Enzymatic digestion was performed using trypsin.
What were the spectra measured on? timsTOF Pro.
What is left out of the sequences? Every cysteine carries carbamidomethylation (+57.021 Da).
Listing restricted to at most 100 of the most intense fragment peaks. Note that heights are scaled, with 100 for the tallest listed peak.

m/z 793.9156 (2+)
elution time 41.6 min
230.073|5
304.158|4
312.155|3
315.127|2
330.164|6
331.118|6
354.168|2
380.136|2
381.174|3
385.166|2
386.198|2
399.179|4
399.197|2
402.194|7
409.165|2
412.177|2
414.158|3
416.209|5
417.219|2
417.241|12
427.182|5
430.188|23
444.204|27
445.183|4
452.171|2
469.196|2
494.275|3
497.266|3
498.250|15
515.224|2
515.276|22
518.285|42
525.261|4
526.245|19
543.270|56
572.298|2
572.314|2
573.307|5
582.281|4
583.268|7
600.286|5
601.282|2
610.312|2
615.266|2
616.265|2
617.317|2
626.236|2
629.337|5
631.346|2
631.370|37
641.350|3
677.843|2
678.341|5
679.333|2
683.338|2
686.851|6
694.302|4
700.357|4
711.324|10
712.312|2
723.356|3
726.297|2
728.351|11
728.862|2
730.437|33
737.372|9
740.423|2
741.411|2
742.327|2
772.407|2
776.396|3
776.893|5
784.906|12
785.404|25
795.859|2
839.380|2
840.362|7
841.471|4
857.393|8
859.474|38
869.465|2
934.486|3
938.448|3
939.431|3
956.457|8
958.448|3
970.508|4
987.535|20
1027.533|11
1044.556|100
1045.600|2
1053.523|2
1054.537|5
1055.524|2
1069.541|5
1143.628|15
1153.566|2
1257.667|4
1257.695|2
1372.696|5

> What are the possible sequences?
ITDNVGQEVITLER
Posterior probability: 99%

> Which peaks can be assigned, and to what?
304.16 [y2]; 417.24 [y3]; 518.29 [y4]; 631.37 [y5]; 730.44 [y6]; 859.47 [y7]; 987.54 [y8]; 494.28 [y8 2+]; 1044.56 [y9]; 1143.63 [y10]; 572.31 [y10 2+]; 1257.67 [y11]; 629.34 [y11 2+]; 1372.70 [y12]; 686.85 [y12 2+]; 737.37 [y13 2+]; 330.16 [b3]; 444.20 [b4]; 543.27 [b5]; 600.29 [b6]; 728.35 [b7]; 857.39 [b8]; 956.46 [b9]; 1069.54 [b10]; 841.47 [y7-H2O]; 970.51 [y8-NH3]; 1027.53 [y9-NH3]; 677.84 [y12-H2O 2+]; 678.34 [y12-NH3 2+]; 728.86 [y13-NH3 2+]; 312.16 [b3-H2O]; 427.18 [b4-NH3]; 525.26 [b5-H2O]; 526.25 [b5-NH3]; 582.28 [b6-H2O]; 583.27 [b6-NH3]; 711.32 [b7-NH3]; 839.38 [b8-H2O]; 840.36 [b8-NH3]; 938.45 [b9-H2O]; 939.43 [b9-NH3]; 1153.57 [b11-NH3]; 416.21 [a4]; 515.28 [a5]; 572.30 [a6]; 700.36 [a7]; 784.91 [p-H2O 2+]; 785.40 [p-NH3 2+]; 230.07 [int(DN)]; 315.13 [int(GQE)]; 399.20 [int(NVGQ)]; 430.19 [int(TDNV)]

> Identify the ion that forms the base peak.
m/z 1044.556 is due to y9, that is, the last 9 residues (GQEVITLER), charge 1+.

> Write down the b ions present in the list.
b3, b4, b5, b6, b7, b8, b9 and b10.

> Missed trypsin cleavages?
None.

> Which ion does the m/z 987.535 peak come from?
m/z 987.535 is due to y8, that is, the last 8 residues (QEVITLER), charge 1+.